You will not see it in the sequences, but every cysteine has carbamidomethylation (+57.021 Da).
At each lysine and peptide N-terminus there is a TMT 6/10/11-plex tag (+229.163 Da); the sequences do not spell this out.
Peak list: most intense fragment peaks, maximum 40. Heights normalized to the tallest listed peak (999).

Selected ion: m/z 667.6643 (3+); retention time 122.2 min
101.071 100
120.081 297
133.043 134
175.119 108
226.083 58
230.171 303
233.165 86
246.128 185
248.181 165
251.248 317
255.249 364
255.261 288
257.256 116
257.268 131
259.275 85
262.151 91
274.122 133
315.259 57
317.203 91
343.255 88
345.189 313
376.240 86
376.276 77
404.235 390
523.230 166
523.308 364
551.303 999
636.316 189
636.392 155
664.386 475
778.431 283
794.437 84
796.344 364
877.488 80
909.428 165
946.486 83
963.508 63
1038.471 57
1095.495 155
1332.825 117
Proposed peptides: {"SSFLNQGEICLCTSR": "almost certain"}
PTMs: only the fixed ones
Molecular formula: C80[13C]4H138N23[15N]O28S2
Theoretical neutral mass: 1999.9658 Da
Share of listed intensity explained: 73%
Backbone bonds with an ion: 13 of 14
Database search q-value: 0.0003
From protein: Aldehyde dehydrogenase 8 family, member A1 (A0A3Q2C7C0)
Protein's organism: Cyprinodon variegatus
Stretches of unproven order: C12-T13
Ion assignments: 175.119 y1 +R; 262.151 y2 +S; 523.230 y4 +CT; 636.316 y5 +L; 796.344 y6 +C; 909.428 y7 +I; 1038.471 y8 +E; 1095.495 y9 +G; 317.203 b1 +S; 404.235 b2 +S; 551.303 b3 +F; 664.386 b4 +L; 778.431 b5 +N; 963.508 b7 +QG; 345.189 y3-H2O; 946.486 b7-NH3; 376.240 a2; 523.308 a3; 636.392 a4; 246.128 int. IC-CO; 274.122 int. IC; 101.071 Imm-Q; 120.081 Imm-F; 133.043 Imm-C(cam); 230.171 cleaved tag

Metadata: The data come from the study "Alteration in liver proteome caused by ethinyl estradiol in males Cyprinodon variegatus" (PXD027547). Biological source: Cyprinodon variegatus. Recorded for this sample: run type: fraction series; material: liver; sex: male; TMT mix: 5 ethinyl estradiol 100 ng/L pools and 5 solvent control (DMSO) pools; time: 7 days exposure. Digestion was done with trypsin. Data acquired on LTQ Orbitrap Elite.